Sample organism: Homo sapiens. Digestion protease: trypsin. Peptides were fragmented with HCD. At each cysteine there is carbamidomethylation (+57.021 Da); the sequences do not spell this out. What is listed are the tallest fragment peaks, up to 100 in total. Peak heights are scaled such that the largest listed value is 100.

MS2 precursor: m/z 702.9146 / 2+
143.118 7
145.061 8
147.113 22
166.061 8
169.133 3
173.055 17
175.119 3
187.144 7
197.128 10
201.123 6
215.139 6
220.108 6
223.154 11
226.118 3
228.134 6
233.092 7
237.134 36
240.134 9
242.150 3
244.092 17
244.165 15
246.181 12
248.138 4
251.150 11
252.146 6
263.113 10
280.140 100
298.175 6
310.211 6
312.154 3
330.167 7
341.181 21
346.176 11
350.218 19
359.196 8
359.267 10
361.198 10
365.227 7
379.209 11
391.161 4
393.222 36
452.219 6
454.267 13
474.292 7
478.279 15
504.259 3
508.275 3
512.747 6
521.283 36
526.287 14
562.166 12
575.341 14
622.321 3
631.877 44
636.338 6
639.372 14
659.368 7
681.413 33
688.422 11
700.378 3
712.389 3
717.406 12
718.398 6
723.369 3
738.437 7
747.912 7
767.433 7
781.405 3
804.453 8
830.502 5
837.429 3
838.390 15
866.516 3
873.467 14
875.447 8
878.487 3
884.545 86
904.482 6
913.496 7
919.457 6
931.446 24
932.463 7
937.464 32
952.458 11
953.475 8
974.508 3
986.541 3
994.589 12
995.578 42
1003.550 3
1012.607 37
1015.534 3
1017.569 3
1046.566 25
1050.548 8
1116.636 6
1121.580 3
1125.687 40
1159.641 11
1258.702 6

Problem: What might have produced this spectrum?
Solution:
1. [+43.0058]-VHIQPVITDLVK [99%]

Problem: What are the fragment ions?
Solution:
m/z 147.113: y1+
m/z 169.133: int PV-CO
m/z 187.144: int IT-CO
m/z 197.128: int PV
m/z 215.139: int IT
m/z 223.154: int HI-CO
m/z 226.118: int QP
m/z 242.150: int IQ
m/z 246.181: y2+
m/z 251.150: int HI
m/z 252.146: a2+
m/z 280.140: b2+
m/z 310.211: int PVI
m/z 312.154: int ITD-H2O
m/z 330.167: int ITD
m/z 359.267: y3+
m/z 365.227: a3+
m/z 379.209: int HIQ
m/z 393.222: b3+
m/z 474.292: y4+
m/z 504.259: b4-NH3+
m/z 521.283: b4+
m/z 526.287: int PVITD
m/z 575.341: y5+
m/z 631.877: y11++
m/z 639.372: int PVITDL
m/z 688.422: y6+
m/z 700.378: b6-NH3+
m/z 717.406: b6+
m/z 884.545: y8+
m/z 994.589: y9-H2O+
m/z 995.578: y9-NH3+
m/z 1012.607: y9+
m/z 1046.566: b9+
m/z 1125.687: y10+
m/z 1159.641: b10+
m/z 1258.702: b11+

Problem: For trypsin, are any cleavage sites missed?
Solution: None were missed.

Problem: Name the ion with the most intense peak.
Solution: You are looking at b2+ at m/z 280.140, which corresponds to the first 2 residues (VH), charge 1+.

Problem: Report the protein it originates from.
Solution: Methyltransferase HEMK2 (HEMK2, Q9Y5N5), residues 95 to 106.

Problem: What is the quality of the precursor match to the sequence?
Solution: m/z calculated: 702.9141. Resulting error: +0.7 ppm.